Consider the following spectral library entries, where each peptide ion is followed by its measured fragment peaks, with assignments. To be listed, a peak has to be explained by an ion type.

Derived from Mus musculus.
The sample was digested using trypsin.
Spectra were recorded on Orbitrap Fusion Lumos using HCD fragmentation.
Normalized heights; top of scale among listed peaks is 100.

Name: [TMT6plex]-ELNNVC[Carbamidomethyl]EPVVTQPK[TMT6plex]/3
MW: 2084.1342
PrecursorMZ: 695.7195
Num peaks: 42
133.043 4 imm(C(cam))
169.133 16 PV-CO internal
197.128 14 PV internal
201.123 2 VT internal
230.113 3 TQ internal
230.170 14 intact tag
237.168 2 y2++
262.086 2 C[Carbamidomethyl]E-CO internal
290.081 7 C[Carbamidomethyl]E internal
296.197 4 PVV internal
331.218 3 a1
359.213 9 b1
376.276 17 y1
387.134 2 C[Carbamidomethyl]EP internal
397.245 1 PVVT internal
472.297 9 b2
473.329 100 y2
558.344 1 a3
583.377 4 y3-H2O
584.361 9 y3-NH3
586.340 17 b3
601.387 6 y3
672.388 7 a4
683.357 2 b4-NH3
700.382 63 b4
702.434 21 y4
771.456 13 a5
782.424 1 b5-NH3
784.476 1 y5-NH3
799.451 37 b5
801.503 13 y5
900.573 2 y6
931.486 7 a6
942.456 2 b6-NH3
959.481 19 b6
997.623 7 y7
1060.528 12 a7
1071.495 4 b7-NH3
1088.523 46 b7
1185.576 3 b8
1256.649 2 a9
1284.644 5 b9
Confidence: almost certain

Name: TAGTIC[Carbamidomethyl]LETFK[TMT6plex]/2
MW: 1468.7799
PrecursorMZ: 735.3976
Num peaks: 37
120.081 3 imm(F)
133.043 8 imm(C(cam))
145.097 24 a2
159.076 7 GT internal
173.092 33 b2
187.144 6 TI-CO internal
197.129 3 TI-H2O internal
212.103 11 b3-H2O
215.139 5 TI internal
230.113 24 b3
230.170 34 intact tag
243.134 3 LE internal
246.127 24 IC[Carbamidomethyl]-CO internal
274.122 22 IC[Carbamidomethyl] internal
303.167 5 a4
313.151 44 b4-H2O
331.161 23 b4
357.159 5 TIC[Carbamidomethyl]-H2O internal
375.170 4 TIC[Carbamidomethyl] internal
376.276 64 y1
403.165 9 C[Carbamidomethyl]LE internal
416.251 3 a5
426.235 11 b5-H2O
444.245 4 b5
504.212 3 C[Carbamidomethyl]LET internal
523.344 60 y2
586.266 5 b6-H2O
606.381 5 y3-H2O
624.392 96 y3
753.434 99 y4
848.508 5 y5-H2O
866.518 67 y5
1008.537 11 y6-H2O
1009.520 6 y6-NH3
1026.548 100 y6
1139.633 19 y7
1297.701 5 y9
Confidence: almost certain

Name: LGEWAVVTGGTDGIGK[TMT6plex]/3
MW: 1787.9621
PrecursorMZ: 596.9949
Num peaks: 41
143.118 5 a2
159.076 2 TG internal
159.092 7 imm(W)
171.113 4 b2
187.071 2 GE internal
198.087 1 TGG-H2O internal
201.123 1 VT internal
216.098 2 TGG internal
230.129 1 WA-CO internal
230.170 6 intact tag
256.093 2 GTD-H2O internal
258.124 6 WA internal
270.181 1 AVV internal
274.104 1 GTD internal
298.119 1 EW-H2O internal
300.156 4 b3
316.129 2 EW internal
331.125 2 GGTD internal
357.193 3 WAV internal
369.156 2 EWA-H2O internal
373.151 5 GEW internal
376.276 9 y1
387.166 1 EWA internal
433.297 100 y2
444.188 7 GEWA internal
458.240 1 a4
486.235 2 b4
529.277 2 a5
546.382 8 y3
557.272 6 b5
603.403 17 y4
628.345 2 a6
638.330 1 b6-H2O
656.340 5 b6
718.429 8 y5
755.408 1 b7
819.477 1 y6
915.509 2 y8-H2O
933.520 3 y8
1016.556 2 y9-H2O
1034.567 1 y9
Confidence: almost certain